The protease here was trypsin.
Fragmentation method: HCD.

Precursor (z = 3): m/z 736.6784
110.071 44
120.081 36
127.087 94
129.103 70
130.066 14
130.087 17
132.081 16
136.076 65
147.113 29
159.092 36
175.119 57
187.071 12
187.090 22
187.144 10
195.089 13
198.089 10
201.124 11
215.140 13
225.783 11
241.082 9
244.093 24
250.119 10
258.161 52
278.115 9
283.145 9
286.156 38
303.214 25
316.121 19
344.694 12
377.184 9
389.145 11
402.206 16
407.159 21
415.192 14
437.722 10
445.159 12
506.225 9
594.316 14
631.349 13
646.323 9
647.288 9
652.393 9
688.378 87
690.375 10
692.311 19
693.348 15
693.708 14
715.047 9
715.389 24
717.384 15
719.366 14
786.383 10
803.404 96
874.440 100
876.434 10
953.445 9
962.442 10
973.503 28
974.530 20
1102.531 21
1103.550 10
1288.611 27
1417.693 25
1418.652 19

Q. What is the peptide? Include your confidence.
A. VWENYVEGEEVAN[+0.9840]GGAAEKR (high, 99%)

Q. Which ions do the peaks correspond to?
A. 136.076 imm Y; 159.092 imm W; 175.119 y1; 187.071 internal EG; 244.093 internal EN; 250.119 internal NY-CO; 258.161 a2; 278.115 internal NY; 286.156 b2; 303.214 y2; 344.694 y7^2; 377.184 internal NYV; 389.145 internal ENY-H2O; 402.206 y8^2; 407.159 internal ENY; 415.192 b3; 437.722 y9^2; 445.159 internal EGEE; 506.225 internal ENYV; 631.349 y6; 688.378 y7; 692.311 b5; 786.383 y8-NH3; 803.404 y8; 874.440 y9; 953.445 y18-NH3^2; 973.503 y10; 1102.531 y11; 1288.611 y13

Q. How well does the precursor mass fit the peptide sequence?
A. The computed m/z is 736.6783; the error is therefore +0.1 ppm.